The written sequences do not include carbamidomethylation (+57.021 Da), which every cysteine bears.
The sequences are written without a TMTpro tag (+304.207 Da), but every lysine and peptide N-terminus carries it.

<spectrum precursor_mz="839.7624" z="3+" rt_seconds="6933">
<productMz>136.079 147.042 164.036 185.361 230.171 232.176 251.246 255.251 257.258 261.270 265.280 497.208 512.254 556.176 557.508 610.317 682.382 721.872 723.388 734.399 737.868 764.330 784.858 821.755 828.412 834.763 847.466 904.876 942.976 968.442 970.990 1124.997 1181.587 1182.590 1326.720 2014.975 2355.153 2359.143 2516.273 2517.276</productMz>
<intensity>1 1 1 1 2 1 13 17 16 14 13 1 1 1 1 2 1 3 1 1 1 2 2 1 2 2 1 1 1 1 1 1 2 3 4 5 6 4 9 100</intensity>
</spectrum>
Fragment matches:
ion	m/z
y14^2+	970.99
b7	1326.72
b10^2+	828.41
b13	2014.98
p	2517.28
Potential peptides:
* GQSSDKDDVDDLMSQLR: 90%
Formula: C91[13C]14H175N25[15N]4O39S
Precursor error: -0.8 ppm
Backbone bonds with an ion: 4 of 16
Order taken from the database: G1-S3, S4-D7, D8-D10, D11-M13, S14-R17

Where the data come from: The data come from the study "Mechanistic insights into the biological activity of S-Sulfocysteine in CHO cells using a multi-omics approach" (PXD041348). The sample was sourced from Cricetulus griseus. Recorded for this sample: run type: fraction series; strain: CHO-K1 GS; material: cells; extract: tryptic peptides, high pH reversed-phase fraction; fraction: fraction 2. Digested with trypsin. The instrument in this experiment was timsTOF Pro.